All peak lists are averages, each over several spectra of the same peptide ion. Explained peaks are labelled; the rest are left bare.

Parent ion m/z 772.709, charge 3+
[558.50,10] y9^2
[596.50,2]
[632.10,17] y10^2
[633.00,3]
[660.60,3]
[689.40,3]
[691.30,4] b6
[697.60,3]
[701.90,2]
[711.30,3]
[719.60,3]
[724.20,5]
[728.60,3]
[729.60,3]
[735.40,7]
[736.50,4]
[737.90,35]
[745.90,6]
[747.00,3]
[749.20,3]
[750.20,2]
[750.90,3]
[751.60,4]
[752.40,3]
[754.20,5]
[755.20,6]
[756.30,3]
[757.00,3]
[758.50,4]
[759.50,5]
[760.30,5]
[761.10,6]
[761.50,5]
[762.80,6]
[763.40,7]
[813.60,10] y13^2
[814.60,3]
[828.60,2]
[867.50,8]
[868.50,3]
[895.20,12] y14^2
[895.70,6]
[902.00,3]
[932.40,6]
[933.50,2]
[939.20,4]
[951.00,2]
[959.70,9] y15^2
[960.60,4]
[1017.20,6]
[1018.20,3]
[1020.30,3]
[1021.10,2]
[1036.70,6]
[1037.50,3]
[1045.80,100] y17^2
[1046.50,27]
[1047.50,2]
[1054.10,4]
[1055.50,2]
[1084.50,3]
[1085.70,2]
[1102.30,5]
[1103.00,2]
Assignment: LLGDEYTFDFPPHHC[Carbamidomethyl]VIQK 99%
Formula: C107H154N26O30S | Calculated monoisotopic mass: 2315.1045 Da | Cleavages seen: 6 of 18 | From protein: Sarcosine dehydrogenase, mitochondrial (Sardh, Q64380) | Location: 542-560 | Protein's organism: Rattus norvegicus | Order taken from the database: G3-D4, T7-D9, P11-K19

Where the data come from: Taxon: Rattus norvegicus. Fragmentation | CID. Expect fragment mass errors of up to 0.5 m/z.